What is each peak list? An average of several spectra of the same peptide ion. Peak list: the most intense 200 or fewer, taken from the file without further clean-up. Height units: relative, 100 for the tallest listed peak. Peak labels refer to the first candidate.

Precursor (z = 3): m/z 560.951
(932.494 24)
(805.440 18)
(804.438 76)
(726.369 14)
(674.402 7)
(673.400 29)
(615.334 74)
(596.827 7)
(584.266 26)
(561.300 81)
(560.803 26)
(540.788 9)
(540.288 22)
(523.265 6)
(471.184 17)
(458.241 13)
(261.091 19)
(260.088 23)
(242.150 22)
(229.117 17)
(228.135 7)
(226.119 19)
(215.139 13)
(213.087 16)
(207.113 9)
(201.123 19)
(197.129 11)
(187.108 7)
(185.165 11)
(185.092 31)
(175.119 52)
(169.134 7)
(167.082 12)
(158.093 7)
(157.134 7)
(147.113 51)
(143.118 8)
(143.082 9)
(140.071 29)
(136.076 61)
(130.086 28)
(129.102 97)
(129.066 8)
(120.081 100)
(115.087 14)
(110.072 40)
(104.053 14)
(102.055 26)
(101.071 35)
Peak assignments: 175.119 y1 | 673.400 y5 | 804.438 y6 | 932.494 y7 | 540.288 y8++ | 596.827 y9++ | 726.369 y12++ | 158.093 y1-NH3 | 458.241 y7-NH3++ | 213.087 b2-NH3 | 471.184 b5-H2O | 584.266 b6-H2O | 101.071 a1 | 201.123 int. DL-CO | 229.117 int. DL | 242.150 int. QI | 260.088 int. SGD | 261.091 int. ME | 102.055 imm E | 104.053 imm M | 120.081 imm F | 540.788 y8++ iso1 | 674.402 y5 iso1 | 805.440 y6 iso1
Possible identities:
1) QTSGDLFQMEQIKR (0.99)
Mods: none | Calculated monoisotopic mass: 1679.8301 Da | Bond coverage: 7 of 13 | Order taken from the database: Q1-T2, S3-D5, E10-K13

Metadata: The sample analysed here came from Escherichia coli. MS/MS fragmentation: HCD.